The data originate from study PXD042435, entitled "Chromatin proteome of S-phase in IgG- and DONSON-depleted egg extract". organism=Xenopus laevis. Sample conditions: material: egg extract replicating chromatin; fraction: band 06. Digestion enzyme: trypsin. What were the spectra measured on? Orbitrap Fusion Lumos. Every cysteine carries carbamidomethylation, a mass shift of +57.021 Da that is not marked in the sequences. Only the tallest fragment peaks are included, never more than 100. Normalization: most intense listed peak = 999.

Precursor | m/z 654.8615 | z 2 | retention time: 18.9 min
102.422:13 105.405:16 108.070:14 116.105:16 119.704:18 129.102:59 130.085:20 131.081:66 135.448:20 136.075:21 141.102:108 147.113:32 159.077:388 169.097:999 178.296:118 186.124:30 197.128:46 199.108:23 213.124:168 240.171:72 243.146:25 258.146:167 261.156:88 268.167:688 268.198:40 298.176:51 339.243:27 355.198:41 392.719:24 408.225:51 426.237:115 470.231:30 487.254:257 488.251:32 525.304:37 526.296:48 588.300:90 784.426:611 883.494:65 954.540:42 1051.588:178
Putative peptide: SAVPAVPVTPENK [confident, 99%]
Modifications: none | Formula: C58H97N15O19 | Share of listed intensity explained: 88% | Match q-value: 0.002 | Specificity: one end was not made by the enzyme | Order not shown by the fragments: S1-A2, P7-V8, P10-E11
Interpreted peaks: 147.113 (y1), 261.156 (y2), 487.254 (y4), 588.300 (y5), 784.426 (y7), 392.719 (y7++), 883.494 (y8), 954.540 (y9), 1051.588 (y10), 526.296 (y10++), 159.077 (b2), 258.146 (b3), 355.198 (b4), 426.237 (b5), 525.304 (b6), 129.102 (y1-H2O), 130.085 (y1-NH3), 243.146 (y2-H2O), 470.231 (y4-NH3), 408.225 (b5-H2O), 131.081 (a2), 141.102 (int PA-CO), 169.097 (int PA), 197.128 (int VP), 199.108 (int TP), 268.167 (int AVP), 298.176 (int PVT)